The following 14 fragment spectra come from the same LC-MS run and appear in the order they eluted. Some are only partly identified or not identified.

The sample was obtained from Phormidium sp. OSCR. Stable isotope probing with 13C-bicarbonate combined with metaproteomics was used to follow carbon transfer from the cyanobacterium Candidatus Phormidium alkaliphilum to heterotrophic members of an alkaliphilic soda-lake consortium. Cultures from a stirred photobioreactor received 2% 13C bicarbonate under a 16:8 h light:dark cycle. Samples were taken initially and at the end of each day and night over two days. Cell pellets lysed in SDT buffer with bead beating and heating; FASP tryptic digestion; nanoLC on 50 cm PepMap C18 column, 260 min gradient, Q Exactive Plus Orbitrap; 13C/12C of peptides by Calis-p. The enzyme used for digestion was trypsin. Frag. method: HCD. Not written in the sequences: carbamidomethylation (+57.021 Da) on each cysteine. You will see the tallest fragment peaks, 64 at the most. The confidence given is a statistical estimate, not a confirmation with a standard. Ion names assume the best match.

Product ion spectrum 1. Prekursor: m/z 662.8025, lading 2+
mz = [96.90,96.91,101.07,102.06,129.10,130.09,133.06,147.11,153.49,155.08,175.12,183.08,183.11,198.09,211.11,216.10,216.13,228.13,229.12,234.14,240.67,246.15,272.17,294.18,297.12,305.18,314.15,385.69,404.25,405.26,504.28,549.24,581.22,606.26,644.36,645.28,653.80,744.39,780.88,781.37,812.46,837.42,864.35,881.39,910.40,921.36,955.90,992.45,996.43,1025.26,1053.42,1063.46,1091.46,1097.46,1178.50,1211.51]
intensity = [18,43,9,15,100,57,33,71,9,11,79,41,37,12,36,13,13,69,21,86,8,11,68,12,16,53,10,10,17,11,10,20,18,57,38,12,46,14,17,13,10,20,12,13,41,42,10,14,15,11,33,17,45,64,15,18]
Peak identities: y1 147.11; y2 234.14; y3 305.18; y4 404.25; y7 744.39; y8 881.39; y9 996.43; y10 1097.46; y10 2+ 549.24; y11 1211.51; y11 2+ 606.26; b2 228.13; b5 581.22; b8 921.36; b10 1091.46; b11 1178.50; y1-H2O 129.10; y1-NH3 130.09; y2-H2O 216.13; b2-NH3 211.11; p-H2O 2+ 653.80; internal-NT-H2O 198.09; internal-NT 216.10; internal-EV 229.12; imm E 102.06
Shortlist:
1) LNTDDNPEVASK with a sodium ion in place of a proton (+21.982 Da); the site is not settled: 90%

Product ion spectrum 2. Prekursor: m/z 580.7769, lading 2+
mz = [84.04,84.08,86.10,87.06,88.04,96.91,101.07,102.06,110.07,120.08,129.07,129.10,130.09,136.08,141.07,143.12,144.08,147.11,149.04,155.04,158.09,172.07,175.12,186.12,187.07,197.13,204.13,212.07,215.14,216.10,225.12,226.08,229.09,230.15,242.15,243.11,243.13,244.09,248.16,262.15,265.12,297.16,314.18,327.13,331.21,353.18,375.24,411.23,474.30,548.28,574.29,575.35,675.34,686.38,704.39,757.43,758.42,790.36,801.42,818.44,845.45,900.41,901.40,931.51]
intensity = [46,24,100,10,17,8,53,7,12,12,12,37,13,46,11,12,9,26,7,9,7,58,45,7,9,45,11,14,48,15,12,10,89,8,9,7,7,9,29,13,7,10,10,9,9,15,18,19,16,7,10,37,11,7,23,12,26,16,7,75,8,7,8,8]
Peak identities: nothing assigned
Shortlist: not identified

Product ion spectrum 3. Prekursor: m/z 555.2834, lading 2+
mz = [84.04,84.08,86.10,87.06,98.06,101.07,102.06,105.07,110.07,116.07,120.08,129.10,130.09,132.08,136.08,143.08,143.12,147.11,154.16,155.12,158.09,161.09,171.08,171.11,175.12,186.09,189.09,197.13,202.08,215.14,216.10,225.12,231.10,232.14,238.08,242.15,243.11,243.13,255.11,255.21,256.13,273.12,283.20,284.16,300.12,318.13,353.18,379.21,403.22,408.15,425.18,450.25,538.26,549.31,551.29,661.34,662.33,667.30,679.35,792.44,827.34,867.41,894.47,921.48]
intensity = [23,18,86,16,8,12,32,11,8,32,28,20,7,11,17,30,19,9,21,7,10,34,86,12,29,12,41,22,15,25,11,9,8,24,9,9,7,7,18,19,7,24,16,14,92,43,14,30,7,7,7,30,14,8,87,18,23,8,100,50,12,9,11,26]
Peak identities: y1 175.12; y2 232.14; y3 379.21; y4 450.25; y5 551.29; y6 679.35; y7 792.44; y8 921.48; b2 189.09; b3 318.13; y1-NH3 158.09; y6-H2O 661.34; y6-NH3 662.33; b2-H2O 171.08; b3-H2O 300.12; a2 161.09; internal-EI-CO 215.14; internal-EI-H2O 225.12; internal-TE 231.10; internal-IQ 242.15; internal-EI 243.13; imm E-H2O 84.04; imm L/I 86.10; imm Q 101.07; imm E 102.06; imm F 120.08
Shortlist:
1) STEIQTAFGR: 99%

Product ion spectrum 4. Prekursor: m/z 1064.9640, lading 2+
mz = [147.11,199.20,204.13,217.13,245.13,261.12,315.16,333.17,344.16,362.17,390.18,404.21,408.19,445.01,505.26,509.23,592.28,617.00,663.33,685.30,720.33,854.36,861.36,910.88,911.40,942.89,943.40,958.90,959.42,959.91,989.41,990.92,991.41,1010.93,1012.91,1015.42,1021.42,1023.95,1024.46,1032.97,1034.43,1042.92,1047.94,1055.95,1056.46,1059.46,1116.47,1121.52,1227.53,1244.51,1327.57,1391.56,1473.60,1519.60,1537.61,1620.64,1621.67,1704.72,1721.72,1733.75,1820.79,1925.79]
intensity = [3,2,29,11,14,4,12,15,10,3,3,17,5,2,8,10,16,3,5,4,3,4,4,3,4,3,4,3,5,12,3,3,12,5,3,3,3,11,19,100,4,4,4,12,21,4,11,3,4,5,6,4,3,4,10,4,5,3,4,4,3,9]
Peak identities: nothing assigned
Shortlist: no peptide assigned

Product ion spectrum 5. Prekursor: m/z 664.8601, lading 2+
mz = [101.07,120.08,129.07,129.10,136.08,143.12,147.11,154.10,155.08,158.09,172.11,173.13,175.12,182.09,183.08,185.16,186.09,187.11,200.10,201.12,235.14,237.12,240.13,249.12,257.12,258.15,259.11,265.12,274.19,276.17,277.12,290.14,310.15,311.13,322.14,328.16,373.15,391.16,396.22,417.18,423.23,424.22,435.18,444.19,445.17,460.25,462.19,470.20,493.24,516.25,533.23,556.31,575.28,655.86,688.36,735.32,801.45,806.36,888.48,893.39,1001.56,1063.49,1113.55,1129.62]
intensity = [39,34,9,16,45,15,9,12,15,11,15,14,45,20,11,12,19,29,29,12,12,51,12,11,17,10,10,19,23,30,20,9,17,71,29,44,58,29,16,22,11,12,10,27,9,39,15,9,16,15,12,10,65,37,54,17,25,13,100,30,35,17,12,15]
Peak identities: y1 175.12; y2 274.19; y4 460.25; y5 575.28; y6 688.36; y7 801.45; y8 888.48; y9 1001.56; y10 1129.62; b2 200.10; b3 328.16; y1-NH3 158.09; y10-H2O 2+ 556.31; b2-H2O 182.09; b2-NH3 183.08; b3-H2O 310.15; b3-NH3 311.13; b4-H2O 423.23; b4-NH3 424.22; a1 101.07; a2 172.11; p-H2O 2+ 655.86; internal-IS-CO 173.13; internal-IS 201.12
Shortlist:
1) QAQISLLN(deam)GEVR: 99%

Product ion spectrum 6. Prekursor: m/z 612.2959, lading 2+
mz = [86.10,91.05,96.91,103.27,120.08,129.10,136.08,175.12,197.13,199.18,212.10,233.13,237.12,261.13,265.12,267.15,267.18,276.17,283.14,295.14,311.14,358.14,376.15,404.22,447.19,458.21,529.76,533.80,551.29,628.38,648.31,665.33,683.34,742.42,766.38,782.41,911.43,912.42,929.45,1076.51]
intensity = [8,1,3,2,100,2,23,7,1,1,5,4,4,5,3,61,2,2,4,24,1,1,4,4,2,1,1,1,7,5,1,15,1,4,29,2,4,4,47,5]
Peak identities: nothing assigned
Shortlist: no confident match

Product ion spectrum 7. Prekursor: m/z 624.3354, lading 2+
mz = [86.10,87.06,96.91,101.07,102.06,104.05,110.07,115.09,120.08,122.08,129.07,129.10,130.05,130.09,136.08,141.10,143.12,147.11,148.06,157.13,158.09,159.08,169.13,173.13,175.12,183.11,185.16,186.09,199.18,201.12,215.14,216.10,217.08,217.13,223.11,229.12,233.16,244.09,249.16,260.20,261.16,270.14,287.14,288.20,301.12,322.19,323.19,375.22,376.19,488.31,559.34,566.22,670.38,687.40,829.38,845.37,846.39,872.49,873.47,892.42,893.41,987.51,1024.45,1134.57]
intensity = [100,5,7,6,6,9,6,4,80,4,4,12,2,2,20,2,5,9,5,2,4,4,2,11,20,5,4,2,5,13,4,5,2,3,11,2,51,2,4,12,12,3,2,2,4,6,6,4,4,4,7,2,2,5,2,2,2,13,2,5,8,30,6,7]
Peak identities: y1 147.11; y2 260.20; y3 375.22; y4 488.31; y5 559.34; y6 687.40; y8 872.49; y9 987.51; y10 1134.57; b2 261.16; b3 376.19; y1-H2O 129.10; y1-NH3 130.09; y6-NH3 670.38; a2 233.16; internal-GQ-CO 158.09; internal-GQ 186.09; internal-LD-CO 201.12; internal-LD 229.12; internal-N(deam)GQ 301.12; imm L/I 86.10; imm Q 101.07; imm F 120.08
Shortlist:
1) IFN(deam)GQQALDLK: 99%

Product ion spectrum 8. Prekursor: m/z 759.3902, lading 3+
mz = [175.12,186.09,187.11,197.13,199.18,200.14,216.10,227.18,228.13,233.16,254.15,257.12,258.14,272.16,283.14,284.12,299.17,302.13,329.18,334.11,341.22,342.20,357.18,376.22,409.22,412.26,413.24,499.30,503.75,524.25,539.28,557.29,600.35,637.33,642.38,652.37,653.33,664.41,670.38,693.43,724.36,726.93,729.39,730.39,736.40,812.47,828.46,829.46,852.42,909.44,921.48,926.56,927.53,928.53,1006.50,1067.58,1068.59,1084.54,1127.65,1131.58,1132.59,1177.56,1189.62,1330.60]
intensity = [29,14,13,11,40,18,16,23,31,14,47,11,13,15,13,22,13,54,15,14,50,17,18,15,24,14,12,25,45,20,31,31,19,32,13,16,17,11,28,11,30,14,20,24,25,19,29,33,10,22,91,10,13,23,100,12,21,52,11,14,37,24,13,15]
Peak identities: y4 376.22; y5 539.28; y6 653.33; y7 724.36; y8 852.42; y9 909.44; y10 1006.50; y10 2+ 503.75; y12 1177.56; b2 227.18; b3 341.22; y2-H2O 200.14; y3-NH3 272.16; b7-H2O 693.43; a2 199.18; internal-VAG 228.13; internal-AGQ 257.12; internal-ASV 258.14; internal-PGQ 283.14; internal-NIA 299.17; internal-ASVA 329.18; internal-INIA 412.26
Shortlist:
1) IINIASVAGQMGNPGQANYSAAK with an M+1 precursor: 90%

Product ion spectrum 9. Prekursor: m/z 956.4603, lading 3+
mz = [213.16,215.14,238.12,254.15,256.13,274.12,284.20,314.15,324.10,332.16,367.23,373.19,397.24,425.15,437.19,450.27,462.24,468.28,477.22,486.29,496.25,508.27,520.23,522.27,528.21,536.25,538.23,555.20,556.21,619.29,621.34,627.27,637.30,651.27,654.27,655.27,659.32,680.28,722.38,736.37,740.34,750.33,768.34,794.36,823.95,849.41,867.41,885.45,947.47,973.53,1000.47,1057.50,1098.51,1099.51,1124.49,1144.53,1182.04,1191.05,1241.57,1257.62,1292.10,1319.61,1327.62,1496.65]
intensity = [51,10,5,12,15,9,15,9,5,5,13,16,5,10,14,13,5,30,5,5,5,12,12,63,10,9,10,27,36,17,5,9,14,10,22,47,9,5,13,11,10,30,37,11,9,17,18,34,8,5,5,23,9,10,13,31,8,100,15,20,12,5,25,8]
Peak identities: y5 659.32; y9 2+ 536.25; b2 215.14
Shortlist:
1) LTRENLGWSYGEFEIPEDALSHM(ox)R with an M+1 precursor: 35%

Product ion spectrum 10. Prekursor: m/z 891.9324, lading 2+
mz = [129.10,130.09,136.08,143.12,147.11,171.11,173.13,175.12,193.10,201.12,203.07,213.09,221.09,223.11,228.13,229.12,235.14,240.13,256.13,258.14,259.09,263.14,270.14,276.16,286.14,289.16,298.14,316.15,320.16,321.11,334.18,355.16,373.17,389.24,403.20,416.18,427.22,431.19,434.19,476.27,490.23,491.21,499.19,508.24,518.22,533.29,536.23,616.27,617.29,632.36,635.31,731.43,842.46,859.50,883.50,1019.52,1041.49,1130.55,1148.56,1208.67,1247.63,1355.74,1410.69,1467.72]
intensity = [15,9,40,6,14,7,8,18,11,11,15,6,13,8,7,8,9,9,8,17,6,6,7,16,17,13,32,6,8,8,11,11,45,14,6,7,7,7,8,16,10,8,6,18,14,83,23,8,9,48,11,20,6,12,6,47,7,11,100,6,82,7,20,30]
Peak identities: nothing assigned
Shortlist: none found

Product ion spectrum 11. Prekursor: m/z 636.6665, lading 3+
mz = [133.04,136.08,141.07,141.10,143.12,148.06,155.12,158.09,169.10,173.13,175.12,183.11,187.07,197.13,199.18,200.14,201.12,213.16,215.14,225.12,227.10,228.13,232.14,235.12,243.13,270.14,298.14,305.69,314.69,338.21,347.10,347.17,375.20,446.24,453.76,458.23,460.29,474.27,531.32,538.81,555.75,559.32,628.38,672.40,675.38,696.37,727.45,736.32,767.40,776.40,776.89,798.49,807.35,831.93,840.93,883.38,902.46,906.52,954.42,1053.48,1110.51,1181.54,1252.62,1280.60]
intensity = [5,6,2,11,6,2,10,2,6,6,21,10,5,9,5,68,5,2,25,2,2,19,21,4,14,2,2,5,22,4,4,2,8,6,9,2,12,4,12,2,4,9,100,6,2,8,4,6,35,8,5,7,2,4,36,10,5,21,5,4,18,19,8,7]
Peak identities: y1 175.12; y4 460.29; y5 531.32; y6 628.38; y6 2+ 314.69; y7 727.45; y8 798.49; y15 2+ 767.40; y16 2+ 840.93; b2 228.13; b3 375.20; b8 902.46; b10 1110.51; b11 1181.54; b12 1280.60; y1-NH3 158.09; y6-H2O 2+ 305.69; y16-H2O 2+ 831.93; a2 200.14; a12 1252.62; internal-PA-CO 141.10; internal-PA 169.10; internal-LS-CO 173.13; internal-LS-H2O 183.11; internal-VP 197.13; internal-LS 201.12; internal-TL 215.14; internal-PE 227.10; internal-PAT 270.14
Shortlist:
1) NIFPETLSADAVPATIAR with a sodium ion in place of a proton (+21.982 Da); the site is not settled: 90%

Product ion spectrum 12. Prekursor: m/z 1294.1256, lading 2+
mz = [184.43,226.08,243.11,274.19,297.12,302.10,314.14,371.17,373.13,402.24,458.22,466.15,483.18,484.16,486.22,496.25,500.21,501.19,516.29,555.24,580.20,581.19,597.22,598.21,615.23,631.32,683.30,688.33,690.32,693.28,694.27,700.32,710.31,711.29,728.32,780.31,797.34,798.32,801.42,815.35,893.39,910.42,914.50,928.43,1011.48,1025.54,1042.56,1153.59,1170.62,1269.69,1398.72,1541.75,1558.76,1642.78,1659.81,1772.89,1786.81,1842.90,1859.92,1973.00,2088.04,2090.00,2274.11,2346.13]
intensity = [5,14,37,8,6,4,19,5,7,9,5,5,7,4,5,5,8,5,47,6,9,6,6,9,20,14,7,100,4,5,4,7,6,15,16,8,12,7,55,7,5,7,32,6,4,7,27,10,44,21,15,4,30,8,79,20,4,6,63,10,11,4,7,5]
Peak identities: nothing assigned
Shortlist: unidentified

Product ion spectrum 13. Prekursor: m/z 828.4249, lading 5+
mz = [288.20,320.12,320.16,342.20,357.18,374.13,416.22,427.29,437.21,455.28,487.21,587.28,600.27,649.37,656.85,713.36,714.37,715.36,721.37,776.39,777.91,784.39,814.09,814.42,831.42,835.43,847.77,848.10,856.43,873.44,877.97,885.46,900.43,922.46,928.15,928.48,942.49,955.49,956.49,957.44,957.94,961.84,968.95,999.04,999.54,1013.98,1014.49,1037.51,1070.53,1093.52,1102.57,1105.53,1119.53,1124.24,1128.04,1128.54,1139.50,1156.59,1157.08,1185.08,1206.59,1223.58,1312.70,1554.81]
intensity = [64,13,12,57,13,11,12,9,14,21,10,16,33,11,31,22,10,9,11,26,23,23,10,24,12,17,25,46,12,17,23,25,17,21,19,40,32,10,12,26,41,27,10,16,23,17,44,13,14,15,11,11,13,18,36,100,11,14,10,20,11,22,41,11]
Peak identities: y7 831.42; y7 2+ 416.22; y9 1093.52; y10 1206.59; y21 3+ 776.39; y22 3+ 814.09; y23 3+ 847.77; y24 3+ 885.46; y25 3+ 928.15; y26 3+ 961.84; y27 3+ 999.54; b11 1139.50; y19-NH3 2+ 1070.53; y22 3+ isotope 814.42; y23 3+ isotope 848.10; y25 3+ isotope 928.48
Shortlist:
1) VFDGFSIGSNDLTQLTLGLDRDSGLVAHIFDERNEGVK with an M+3 precursor: 90%

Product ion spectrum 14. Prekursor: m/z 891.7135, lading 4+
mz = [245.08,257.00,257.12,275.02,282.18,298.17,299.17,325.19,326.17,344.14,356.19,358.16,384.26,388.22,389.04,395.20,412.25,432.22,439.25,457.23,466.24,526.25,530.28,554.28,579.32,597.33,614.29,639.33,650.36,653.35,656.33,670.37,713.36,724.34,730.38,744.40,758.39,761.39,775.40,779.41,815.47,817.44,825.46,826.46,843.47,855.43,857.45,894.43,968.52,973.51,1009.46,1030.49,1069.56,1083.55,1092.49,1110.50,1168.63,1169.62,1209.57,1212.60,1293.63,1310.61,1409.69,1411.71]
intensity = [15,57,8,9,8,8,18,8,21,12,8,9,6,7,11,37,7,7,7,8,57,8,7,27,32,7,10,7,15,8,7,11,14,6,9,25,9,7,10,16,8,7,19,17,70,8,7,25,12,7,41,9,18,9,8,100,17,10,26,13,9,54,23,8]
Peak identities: y3 395.20; y4 466.24; y5 579.32; y6 650.36; y7 779.41; y8 894.43; y9 1009.46; y10 1110.50; y11 1209.57; y12 1310.61; y13 1409.69; b3 299.17; b4 412.25; b7 597.33; b8 744.40; b9 843.47; b11 1069.56; b12 1168.63; y7-H2O 761.39; y10-H2O 1092.49; b9-H2O 825.46; a4 384.26; a9 815.47; internal-DE 245.08; internal-VPE 326.17; internal-DEV 344.14; internal-QGIG 356.19; internal-IDE 358.16; internal-PEVL 439.25; internal-EVLD 457.23; internal-PEVLD 554.28
Shortlist:
1) IQGIGAGFVPEVLDTSLIDEVVTVTDDEAIAYGR with an M+1 precursor: 99%